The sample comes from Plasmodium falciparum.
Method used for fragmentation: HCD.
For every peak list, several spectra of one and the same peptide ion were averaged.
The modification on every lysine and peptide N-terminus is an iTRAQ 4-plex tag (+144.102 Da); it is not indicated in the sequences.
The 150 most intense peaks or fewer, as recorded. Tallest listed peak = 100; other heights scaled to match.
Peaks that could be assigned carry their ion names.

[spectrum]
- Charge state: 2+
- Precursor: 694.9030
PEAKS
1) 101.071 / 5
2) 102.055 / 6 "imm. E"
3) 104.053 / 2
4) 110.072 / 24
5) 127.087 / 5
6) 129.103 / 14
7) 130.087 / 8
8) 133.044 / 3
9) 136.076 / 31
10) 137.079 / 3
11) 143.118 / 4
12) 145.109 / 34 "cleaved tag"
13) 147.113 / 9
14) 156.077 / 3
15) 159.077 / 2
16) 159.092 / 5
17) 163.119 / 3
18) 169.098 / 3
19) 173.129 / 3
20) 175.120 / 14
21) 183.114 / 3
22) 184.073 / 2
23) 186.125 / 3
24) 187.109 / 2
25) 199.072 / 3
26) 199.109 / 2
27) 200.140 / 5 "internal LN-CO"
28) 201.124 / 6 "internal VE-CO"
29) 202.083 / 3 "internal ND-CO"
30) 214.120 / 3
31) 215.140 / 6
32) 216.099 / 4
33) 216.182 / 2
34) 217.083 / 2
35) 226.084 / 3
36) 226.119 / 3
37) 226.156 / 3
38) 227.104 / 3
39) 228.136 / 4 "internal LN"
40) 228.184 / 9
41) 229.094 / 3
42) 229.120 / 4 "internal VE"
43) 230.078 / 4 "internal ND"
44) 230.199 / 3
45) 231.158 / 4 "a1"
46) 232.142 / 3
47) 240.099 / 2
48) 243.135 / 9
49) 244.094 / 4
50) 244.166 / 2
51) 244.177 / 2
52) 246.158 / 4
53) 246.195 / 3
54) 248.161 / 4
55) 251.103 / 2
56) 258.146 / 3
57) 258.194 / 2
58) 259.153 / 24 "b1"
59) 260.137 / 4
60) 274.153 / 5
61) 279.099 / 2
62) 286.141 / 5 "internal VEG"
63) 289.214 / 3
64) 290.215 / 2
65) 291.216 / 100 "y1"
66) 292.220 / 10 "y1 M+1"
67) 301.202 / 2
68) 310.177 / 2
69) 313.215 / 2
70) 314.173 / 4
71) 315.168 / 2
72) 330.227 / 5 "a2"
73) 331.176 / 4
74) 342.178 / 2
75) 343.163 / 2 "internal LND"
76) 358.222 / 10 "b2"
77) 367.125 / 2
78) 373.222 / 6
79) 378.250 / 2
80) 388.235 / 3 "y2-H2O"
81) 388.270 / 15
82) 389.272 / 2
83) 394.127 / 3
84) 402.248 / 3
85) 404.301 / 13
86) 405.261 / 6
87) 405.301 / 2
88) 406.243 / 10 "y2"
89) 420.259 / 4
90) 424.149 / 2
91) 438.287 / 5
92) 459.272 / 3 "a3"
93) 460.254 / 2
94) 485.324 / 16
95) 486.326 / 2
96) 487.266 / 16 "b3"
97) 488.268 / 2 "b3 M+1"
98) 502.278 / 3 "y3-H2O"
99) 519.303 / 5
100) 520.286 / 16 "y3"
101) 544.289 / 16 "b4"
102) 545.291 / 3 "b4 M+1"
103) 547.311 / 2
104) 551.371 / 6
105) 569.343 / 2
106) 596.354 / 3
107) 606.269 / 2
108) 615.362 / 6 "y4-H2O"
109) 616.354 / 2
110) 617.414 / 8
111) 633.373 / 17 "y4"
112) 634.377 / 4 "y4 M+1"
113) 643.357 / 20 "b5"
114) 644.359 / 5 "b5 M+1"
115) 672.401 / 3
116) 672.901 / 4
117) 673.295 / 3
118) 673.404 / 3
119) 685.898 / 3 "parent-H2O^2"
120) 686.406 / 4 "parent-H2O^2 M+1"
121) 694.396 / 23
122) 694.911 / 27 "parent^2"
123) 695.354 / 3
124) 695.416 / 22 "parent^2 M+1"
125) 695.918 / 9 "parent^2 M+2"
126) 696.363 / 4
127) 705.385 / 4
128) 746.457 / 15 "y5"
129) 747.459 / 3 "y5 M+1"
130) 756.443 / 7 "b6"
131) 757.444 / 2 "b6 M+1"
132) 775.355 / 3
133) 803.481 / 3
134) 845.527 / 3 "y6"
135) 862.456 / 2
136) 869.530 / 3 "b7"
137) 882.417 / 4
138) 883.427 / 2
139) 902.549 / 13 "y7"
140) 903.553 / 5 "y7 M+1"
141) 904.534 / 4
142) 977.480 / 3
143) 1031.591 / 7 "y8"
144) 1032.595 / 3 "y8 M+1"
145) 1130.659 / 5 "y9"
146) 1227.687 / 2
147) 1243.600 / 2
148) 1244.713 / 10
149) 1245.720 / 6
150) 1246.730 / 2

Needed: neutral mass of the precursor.
Applying (m/z − 1.00728) × 2 yields 1387.791 Da.

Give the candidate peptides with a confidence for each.
- NVEGVILNDK (confidence 99%)

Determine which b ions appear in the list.
b1, b2, b3, b4, b5, b6 and b7.

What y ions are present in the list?
y1, y2, y3, y4, y5, y6, y7, y8 and y9.

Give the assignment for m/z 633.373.
You are looking at y4 at m/z 633.373, which corresponds to the last 4 residues (LNDK), charge 1+.